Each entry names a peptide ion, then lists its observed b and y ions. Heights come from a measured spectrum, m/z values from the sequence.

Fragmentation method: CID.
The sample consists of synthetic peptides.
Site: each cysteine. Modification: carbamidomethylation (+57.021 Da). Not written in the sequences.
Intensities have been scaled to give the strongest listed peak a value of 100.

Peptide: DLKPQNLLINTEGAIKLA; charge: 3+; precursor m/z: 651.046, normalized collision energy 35
203.139 7 y2
331.234 11 y3
357.213 2 b3
405.229 5 b7++
444.318 2 y4
461.771 5 b8++
515.355 2 y5
518.313 4 b9++
572.377 12 y6
575.335 1 b10++
625.859 4 b11++
690.380 4 b12++
696.367 2 b6
701.419 4 y7
754.409 9 b14++
797.962 2 y15++
802.467 21 y8
809.452 5 b7
810.951 37 b15++
862.009 1 y16++
874.999 100 b16++
916.510 4 y9
922.536 7 b8
931.541 31 b17++
1029.594 2 y10
1035.620 5 b9

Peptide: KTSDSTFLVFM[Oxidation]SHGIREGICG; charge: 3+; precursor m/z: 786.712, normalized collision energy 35
236.070 5 y2
310.648 2 b6++
384.182 1 b7++
431.216 2 y8++
432.209 9 b4
440.724 2 b8++
490.258 2 b9++
499.745 7 y9++
519.241 2 b5
535.218 5 y5
543.261 6 y10++
563.793 2 b10++
616.779 9 y11++
620.289 3 b6
637.310 8 b11++
680.826 6 b12++
690.313 16 y12++
691.319 26 y6
739.848 24 y13++
749.356 74 b13++
767.357 10 b7
777.867 42 b14++
796.390 3 y14++
804.403 8 y7
834.409 8 b15++
861.425 28 y8
869.924 7 y15++
880.441 11 b8
912.459 8 b16++
920.448 8 y16++
963.964 24 y17++
976.980 5 b17++
979.509 10 b9
998.484 18 y9
1005.491 6 b18++
1021.477 12 y18++
1062.033 30 b19++
1064.993 61 y19++
1085.516 15 y10
1115.517 100 y20++
1126.578 5 b10
1232.551 7 y11
1273.613 2 b11
1379.620 5 y12
1478.688 2 y13

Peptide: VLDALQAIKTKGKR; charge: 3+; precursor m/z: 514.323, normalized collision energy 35
175.119 2 y1
213.160 5 b2
328.187 3 b3
359.240 2 y6++
360.235 2 y3
399.224 2 b4
415.782 2 y7++
451.301 2 y8++
476.795 1 b9++
488.330 3 y4
571.872 7 y10++
589.378 2 y5
607.391 9 y11++
664.904 100 y12++
683.924 6 b13++
721.446 28 y13++

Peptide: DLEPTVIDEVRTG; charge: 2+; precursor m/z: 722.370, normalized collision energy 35
229.118 9 b2
333.188 14 y3
358.161 19 b3
432.257 7 y4
455.214 3 b4
543.793 100 y10++
556.261 3 b5
561.299 8 y5
608.314 32 y11++
634.330 23 b11++
655.330 24 b6
664.856 5 y12++
676.326 37 y6
684.854 23 b12++
768.414 17 b7
789.410 50 y7
883.441 5 b8
888.479 7 y8
989.526 4 y9
1012.483 6 b9
1086.579 92 y10
1111.552 18 b10
1215.622 6 y11
1267.653 7 b11

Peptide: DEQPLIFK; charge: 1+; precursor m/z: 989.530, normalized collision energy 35
373.135 12 b3
407.265 21 y3
470.188 12 b4
520.349 8 y4
583.272 33 b5
617.402 100 y5
696.356 42 b6
745.461 12 y6
843.425 33 b7
874.503 46 y7

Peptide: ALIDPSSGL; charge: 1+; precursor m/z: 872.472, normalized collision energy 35
276.155 2 y3
363.187 2 y4
413.239 4 b4
460.240 100 y5
510.292 5 b5
575.267 52 y6
597.324 9 b6
684.356 80 b7
688.351 13 y7
741.378 38 b8

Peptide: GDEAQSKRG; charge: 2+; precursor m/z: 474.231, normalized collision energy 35
173.056 8 b2
232.140 7 y2
288.167 2 y5++
302.098 8 b3
323.685 24 y6++
360.235 7 y3
373.135 6 b4
388.206 100 y7++
436.715 13 b8++
445.720 9 y8++
447.267 32 y4
501.194 2 b5
575.326 27 y5
588.226 2 b6
646.363 18 y6
775.406 3 y7

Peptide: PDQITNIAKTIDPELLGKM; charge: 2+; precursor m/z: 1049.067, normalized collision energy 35
335.175 2 y3
448.259 4 y4
454.230 2 b4
561.343 5 y5
669.320 2 b6
768.899 4 b14++
782.404 12 b7
787.438 100 y7
822.455 2 y15++
825.441 7 b15++
853.441 9 b8
878.997 2 y16++
881.983 5 b16++
902.465 12 y8
910.494 4 b17++
943.027 11 y17++
974.541 7 b18++
981.536 7 b9
1000.540 9 y18++
1015.549 5 y9
1082.584 5 b10
1116.597 11 y10
1195.668 36 b11
1244.692 7 y11
1310.695 82 b12
1315.729 12 y12
1428.813 2 y13
1536.790 4 b14
1542.856 4 y14
1643.904 5 y15
1649.875 7 b15
1762.958 5 b16
1819.980 2 b17

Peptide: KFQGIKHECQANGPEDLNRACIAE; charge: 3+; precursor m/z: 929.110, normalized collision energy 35
276.171 3 b2
404.229 7 b3
461.251 3 b4
484.769 7 b8++
492.212 7 y4
563.249 3 y5
564.785 7 b9++
574.335 33 b5
628.814 13 b10++
644.304 13 y11++
664.332 53 b11++
672.814 7 y12++
702.430 37 b6
719.350 23 y6
721.354 100 b12++
729.836 7 y13++
749.865 70 b13++
765.354 13 y14++
798.391 20 b14++
829.384 3 y15++
833.393 47 y7
839.489 13 b7
862.912 27 b15++
909.399 13 y16++
920.426 37 b16++
946.477 77 y8
968.531 43 b8
973.920 3 y17++
976.968 33 b17++
1033.989 40 b18++
1042.450 77 y18++
1061.504 43 y9
1106.497 50 y19++
1112.040 47 b19++
1128.562 13 b9
1147.558 50 b20++
1163.039 13 y20++
1190.547 10 y10
1191.550 53 y21++
1227.574 37 b21++
1255.579 30 y22++
1256.620 23 b10
1284.116 43 b22++
1287.600 60 y11
1319.634 27 b23++
1327.658 17 b11
1329.113 30 y23++
1344.621 70 y12
1441.700 13 b12
1458.664 30 y13
1498.722 7 b13
1529.701 13 y14